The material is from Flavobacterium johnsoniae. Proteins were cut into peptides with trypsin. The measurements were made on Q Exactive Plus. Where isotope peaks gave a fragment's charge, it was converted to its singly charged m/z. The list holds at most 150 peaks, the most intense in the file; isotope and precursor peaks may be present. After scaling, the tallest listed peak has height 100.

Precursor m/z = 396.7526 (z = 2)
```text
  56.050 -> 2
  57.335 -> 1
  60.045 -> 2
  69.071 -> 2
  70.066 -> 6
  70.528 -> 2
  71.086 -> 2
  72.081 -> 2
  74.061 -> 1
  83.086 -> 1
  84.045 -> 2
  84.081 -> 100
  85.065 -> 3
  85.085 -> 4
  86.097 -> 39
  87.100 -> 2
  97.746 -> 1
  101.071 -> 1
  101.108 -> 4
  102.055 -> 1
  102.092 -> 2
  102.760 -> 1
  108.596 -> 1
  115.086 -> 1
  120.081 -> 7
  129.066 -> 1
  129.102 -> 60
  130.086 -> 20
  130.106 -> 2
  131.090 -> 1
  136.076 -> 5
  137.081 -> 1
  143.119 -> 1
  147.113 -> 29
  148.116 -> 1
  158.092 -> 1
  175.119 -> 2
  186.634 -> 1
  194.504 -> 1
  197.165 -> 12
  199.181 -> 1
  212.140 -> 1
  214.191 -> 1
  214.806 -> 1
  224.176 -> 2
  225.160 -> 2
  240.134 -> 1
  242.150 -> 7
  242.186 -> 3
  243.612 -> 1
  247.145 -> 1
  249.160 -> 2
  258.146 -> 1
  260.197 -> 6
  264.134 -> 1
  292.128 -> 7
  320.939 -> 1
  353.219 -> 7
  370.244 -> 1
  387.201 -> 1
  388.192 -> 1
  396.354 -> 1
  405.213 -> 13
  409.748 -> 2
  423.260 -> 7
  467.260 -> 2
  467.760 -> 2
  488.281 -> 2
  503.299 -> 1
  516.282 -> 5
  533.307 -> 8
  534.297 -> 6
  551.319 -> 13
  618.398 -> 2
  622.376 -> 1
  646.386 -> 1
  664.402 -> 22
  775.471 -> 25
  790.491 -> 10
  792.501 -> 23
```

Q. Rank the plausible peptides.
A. KAGIYLK (prob. 90%)

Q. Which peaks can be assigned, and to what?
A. 84.081 (Imm-K-17); 85.085 (Imm-K-17 isotope); 86.097 (Imm-L/I); 87.100 (Imm-L/I isotope); 101.108 (a1); 129.102 (y1-18); 130.086 (y1-17); 130.106 (y1-18 isotope); 131.090 (y1-17 isotope); 136.076 (Imm-Y); 137.081 (Imm-Y isotope); 147.113 (y1); 148.116 (y1 isotope); 240.134 (b3-17); 242.150 (internal AGI); 242.186 (y2-18); 260.197 (y2); 353.219 (b4-17); 370.244 (b4); 405.213 (internal AGIY); 423.260 (y3); 516.282 (b5-17); 533.307 (b5); 618.398 (a6); 646.386 (b6); 664.402 (y6); 792.501 (prec)